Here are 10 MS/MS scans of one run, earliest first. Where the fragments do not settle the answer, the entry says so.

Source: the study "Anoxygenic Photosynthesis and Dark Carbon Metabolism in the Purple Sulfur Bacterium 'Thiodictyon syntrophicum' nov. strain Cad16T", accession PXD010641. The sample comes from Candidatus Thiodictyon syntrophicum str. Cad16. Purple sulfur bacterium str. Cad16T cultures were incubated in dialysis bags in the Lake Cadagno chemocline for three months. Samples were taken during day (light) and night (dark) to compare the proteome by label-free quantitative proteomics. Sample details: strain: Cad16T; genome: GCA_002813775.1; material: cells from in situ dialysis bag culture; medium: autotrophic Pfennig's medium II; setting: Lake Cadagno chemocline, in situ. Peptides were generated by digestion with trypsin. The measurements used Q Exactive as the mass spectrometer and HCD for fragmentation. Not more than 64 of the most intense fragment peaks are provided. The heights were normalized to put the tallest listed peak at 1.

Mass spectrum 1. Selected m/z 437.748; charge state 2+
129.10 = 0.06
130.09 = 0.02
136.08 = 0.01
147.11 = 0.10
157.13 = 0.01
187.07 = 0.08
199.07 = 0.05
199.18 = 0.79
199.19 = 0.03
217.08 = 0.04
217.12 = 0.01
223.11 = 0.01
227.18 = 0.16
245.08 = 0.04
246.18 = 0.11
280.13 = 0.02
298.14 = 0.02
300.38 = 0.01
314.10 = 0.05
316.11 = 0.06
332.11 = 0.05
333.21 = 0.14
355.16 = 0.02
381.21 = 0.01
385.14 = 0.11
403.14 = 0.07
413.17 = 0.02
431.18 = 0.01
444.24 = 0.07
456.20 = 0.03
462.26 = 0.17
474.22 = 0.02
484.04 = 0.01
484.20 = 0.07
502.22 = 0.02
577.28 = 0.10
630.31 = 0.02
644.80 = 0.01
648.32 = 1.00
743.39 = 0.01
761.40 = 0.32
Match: LIAETEAK
Confidence in the match: likely
Fragment ions: 129.10 y1-H2O; 130.09 y1-NH3; 147.11 y1; 199.18 a2; 227.18 b2; 381.21 y7++; 431.18 int. AETE; 577.28 y5; 630.31 y6-H2O; 648.32 y6; 743.39 y7-H2O; 761.40 y7

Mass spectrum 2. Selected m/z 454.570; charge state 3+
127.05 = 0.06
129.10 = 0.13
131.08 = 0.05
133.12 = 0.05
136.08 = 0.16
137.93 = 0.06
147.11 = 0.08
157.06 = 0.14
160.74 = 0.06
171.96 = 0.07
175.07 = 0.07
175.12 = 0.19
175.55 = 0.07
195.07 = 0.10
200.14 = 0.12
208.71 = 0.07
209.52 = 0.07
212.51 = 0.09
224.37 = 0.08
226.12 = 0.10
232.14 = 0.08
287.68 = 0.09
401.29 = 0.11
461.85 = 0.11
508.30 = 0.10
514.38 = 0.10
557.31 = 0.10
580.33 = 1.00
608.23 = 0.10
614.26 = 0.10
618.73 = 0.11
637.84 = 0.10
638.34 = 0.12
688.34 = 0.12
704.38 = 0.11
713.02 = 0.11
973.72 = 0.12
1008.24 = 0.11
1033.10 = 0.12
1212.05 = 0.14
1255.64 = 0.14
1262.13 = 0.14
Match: SDGSTRDELILR
Confidence in the match: very likely
Fragment ions: 175.07 a2; 175.12 y1; 401.29 y3; 508.30 y8++; 514.38 y4; 580.33 y10++; 637.84 y11++; 638.34 y11++ isotope

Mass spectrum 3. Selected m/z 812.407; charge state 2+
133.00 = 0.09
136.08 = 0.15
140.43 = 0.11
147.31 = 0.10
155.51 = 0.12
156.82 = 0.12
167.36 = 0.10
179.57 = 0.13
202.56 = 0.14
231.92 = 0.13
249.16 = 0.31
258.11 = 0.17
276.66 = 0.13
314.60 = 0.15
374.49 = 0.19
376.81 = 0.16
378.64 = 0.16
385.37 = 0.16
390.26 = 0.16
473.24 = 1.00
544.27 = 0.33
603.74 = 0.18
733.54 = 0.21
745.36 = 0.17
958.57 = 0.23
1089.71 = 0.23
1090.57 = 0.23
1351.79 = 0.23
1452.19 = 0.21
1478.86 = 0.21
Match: LYQESGVGFVAPDNK
Confidence in the match: toss-up
Fragment ions: 136.08 immonium Y; 249.16 a2; 473.24 y4; 544.27 y5; 1090.57 y11

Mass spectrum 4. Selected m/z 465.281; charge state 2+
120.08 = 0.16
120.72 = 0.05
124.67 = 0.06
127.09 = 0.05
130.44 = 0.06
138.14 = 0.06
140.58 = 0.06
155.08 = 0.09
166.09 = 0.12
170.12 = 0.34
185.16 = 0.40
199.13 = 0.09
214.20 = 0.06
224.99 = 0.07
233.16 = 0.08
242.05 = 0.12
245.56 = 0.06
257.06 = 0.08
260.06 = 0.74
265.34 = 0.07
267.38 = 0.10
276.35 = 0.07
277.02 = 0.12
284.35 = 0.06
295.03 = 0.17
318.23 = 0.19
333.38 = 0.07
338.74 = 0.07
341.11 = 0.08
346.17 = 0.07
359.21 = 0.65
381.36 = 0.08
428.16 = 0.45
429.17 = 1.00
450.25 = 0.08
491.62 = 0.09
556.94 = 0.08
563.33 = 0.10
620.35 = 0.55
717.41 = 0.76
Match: VLPGLQFR
Confidence in the match: likely
Fragment ions: 120.08 immonium F; 185.16 a2; 359.21 y6++; 450.25 y3; 563.33 y4; 620.35 y5; 717.41 y6

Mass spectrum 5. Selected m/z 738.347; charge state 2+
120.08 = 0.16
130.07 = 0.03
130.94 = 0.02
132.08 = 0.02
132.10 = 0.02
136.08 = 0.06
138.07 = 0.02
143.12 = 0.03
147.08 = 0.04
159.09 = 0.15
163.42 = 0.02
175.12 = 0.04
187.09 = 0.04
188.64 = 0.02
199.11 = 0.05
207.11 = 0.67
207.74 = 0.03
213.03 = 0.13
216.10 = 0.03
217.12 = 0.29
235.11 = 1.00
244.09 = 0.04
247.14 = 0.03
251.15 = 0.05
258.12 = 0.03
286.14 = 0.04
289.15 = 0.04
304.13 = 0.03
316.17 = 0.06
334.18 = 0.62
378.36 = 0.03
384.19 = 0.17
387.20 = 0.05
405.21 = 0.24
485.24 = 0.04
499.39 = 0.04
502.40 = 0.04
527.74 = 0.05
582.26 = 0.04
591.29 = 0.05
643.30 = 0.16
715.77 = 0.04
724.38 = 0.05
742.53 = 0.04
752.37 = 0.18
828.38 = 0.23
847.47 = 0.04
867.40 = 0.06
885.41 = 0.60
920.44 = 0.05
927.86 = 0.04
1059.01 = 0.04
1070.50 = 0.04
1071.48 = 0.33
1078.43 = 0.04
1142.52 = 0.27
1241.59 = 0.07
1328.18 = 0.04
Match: no reliable match

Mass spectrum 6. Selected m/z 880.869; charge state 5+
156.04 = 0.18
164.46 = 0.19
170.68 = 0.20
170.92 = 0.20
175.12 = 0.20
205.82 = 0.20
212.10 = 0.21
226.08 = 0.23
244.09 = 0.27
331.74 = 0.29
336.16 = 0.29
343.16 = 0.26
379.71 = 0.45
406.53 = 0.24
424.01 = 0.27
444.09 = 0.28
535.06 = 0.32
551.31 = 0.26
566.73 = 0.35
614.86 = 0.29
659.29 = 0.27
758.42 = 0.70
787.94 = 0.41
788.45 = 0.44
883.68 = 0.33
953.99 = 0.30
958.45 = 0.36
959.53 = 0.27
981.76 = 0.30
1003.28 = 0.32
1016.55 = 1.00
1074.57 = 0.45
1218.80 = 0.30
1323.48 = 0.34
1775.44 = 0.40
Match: unknown

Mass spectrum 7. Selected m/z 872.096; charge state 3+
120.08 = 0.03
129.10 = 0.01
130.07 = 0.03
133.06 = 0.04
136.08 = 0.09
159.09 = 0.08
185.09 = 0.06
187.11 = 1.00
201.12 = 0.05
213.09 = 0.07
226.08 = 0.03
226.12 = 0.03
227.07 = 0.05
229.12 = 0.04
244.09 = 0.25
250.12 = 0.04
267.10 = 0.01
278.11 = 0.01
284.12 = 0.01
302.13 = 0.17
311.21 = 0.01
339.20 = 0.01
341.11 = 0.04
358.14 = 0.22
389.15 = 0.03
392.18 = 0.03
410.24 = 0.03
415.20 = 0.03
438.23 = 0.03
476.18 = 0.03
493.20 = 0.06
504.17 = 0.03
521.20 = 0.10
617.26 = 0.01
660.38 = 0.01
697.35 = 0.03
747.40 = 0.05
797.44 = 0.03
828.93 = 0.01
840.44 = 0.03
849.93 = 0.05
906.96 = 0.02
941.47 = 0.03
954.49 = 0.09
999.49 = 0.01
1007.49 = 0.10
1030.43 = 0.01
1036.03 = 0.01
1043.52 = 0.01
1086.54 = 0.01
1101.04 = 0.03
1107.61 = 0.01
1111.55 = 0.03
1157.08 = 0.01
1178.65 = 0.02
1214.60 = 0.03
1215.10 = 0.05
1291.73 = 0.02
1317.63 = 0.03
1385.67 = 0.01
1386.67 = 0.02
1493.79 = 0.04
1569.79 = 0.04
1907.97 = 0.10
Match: unassigned

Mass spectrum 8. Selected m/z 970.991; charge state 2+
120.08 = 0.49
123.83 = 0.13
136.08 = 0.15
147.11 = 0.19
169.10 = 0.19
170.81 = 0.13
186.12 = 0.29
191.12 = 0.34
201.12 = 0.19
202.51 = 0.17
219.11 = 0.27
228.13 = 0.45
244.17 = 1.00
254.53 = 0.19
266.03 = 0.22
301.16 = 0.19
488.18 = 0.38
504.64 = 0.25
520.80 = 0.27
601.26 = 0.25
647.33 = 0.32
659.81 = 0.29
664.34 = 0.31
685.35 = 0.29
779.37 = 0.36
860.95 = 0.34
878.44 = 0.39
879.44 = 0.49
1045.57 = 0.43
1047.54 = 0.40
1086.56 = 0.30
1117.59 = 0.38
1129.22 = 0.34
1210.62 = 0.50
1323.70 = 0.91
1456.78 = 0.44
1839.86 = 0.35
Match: AFGDNLLYDNLSFNLPK
Confidence in the match: very likely
Fragment ions: 120.08 immonium F; 136.08 immonium Y; 147.11 y1; 191.12 a2; 219.11 b2; 244.17 y2; 488.18 b5-NH3; 601.26 b6-NH3; 1047.54 y9; 1210.62 y10; 1323.70 y11

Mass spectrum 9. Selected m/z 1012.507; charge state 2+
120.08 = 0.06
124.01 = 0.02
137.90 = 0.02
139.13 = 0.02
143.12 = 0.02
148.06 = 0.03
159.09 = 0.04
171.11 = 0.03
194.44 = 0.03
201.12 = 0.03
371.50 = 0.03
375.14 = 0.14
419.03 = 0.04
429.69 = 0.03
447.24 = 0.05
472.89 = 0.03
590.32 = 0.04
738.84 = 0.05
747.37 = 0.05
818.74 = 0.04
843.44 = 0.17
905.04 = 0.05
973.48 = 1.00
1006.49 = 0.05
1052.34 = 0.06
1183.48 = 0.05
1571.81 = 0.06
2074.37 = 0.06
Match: TVFELLDEAYPGEINWK
Confidence in the match: very likely
Fragment ions: 120.08 immonium F; 159.09 immonium W; 201.12 b2; 447.24 y3; 590.32 b5; 843.44 y7; 1006.49 y8

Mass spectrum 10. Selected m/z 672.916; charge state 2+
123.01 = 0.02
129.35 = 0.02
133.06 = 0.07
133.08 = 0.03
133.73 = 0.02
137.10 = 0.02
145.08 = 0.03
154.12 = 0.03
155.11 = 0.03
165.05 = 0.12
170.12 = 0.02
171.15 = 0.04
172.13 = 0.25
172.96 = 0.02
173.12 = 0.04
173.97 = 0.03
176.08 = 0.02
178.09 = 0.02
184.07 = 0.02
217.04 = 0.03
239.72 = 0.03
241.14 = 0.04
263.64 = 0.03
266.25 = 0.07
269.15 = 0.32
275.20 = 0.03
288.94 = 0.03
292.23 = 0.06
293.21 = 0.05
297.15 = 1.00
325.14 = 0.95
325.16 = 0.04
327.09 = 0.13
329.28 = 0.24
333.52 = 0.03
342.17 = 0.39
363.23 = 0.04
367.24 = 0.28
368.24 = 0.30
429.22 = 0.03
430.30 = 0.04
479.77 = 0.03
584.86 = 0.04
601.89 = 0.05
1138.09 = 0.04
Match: none found